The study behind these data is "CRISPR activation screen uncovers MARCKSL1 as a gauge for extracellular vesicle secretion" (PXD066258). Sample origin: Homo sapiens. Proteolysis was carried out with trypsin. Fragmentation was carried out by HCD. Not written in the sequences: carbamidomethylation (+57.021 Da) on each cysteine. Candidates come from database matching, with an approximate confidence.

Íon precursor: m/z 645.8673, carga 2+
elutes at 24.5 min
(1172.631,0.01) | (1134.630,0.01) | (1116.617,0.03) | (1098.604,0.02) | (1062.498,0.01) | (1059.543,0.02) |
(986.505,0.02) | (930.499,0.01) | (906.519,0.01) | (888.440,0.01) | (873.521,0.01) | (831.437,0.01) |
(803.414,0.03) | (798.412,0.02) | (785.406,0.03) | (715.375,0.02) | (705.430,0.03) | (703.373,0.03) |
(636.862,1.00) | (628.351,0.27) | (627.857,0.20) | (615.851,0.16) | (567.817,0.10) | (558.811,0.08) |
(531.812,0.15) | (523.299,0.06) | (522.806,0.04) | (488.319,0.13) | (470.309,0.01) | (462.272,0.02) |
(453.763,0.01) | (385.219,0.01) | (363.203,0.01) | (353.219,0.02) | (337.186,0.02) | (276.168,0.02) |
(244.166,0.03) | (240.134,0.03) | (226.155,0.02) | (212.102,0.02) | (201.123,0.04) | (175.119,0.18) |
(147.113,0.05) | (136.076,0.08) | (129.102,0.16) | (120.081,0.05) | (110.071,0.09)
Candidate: LDRFRDSILR
How sure: very likely
PTMs: none
Molecular formula: C56H95N19O16
Calculated monoisotopic mass: 1289.7204 Da
Precursor mass error: -0.3 ppm
Matched intensity: 56%
Bonds covered: 4 of 9
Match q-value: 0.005
Species: Homo sapiens
Precursor neutral mass: 1289.720 Da
Explained peaks: 175.119 is y1 +R; 488.319 is y4 +SIL; 906.519 is y7 +FRD; 453.763 is y7(2+); 531.812 is y8(2+) +R; 385.219 is b3 +LDR; 803.414 is b6 +FRD; 1116.617 is b9 +SIL; 558.811 is b9(2+); 470.309 is y4-H2O; 522.806 is y8-H2O(2+); 523.299 is y8-NH3(2+); 785.406 is b6-H2O; 986.505 is b8-NH3; 1098.604 is b9-H2O; 201.123 is a2; 636.862 is parent-H2O(2+); 120.081 is immonium F